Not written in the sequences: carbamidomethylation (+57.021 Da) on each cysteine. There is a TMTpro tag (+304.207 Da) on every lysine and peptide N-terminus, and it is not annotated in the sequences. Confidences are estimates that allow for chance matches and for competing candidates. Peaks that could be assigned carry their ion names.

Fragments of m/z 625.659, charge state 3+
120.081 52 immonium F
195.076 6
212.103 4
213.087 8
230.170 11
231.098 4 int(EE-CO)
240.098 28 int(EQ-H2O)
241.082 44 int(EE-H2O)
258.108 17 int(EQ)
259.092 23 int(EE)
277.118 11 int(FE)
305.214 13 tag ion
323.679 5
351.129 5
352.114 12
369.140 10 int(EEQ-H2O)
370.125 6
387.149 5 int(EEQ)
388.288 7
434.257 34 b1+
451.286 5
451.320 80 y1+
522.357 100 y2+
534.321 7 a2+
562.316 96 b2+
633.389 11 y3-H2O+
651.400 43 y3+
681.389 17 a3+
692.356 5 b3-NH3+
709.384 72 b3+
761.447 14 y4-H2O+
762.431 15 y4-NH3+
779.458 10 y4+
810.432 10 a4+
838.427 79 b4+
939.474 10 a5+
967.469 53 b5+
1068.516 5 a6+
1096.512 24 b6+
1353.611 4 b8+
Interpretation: EQFEEEQEAK
Confidence in the match: 99%
Chemical formula: C69[13C]14H129N15[15N]4O29 | Backbone bonds with an ion: 9 of 9 | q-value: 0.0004 | Neutral mass: 1873.955 Da | Order taken from the database: none

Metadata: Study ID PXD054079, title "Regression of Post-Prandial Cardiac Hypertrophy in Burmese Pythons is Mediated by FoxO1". Source species: Python bivittatus. The enzyme used for digestion was trypsin. For these measurements the instrument was Q Exactive HF-X. Peaks come from MaxQuant's processed lists, in which most multiply charged fragments are given as 1+.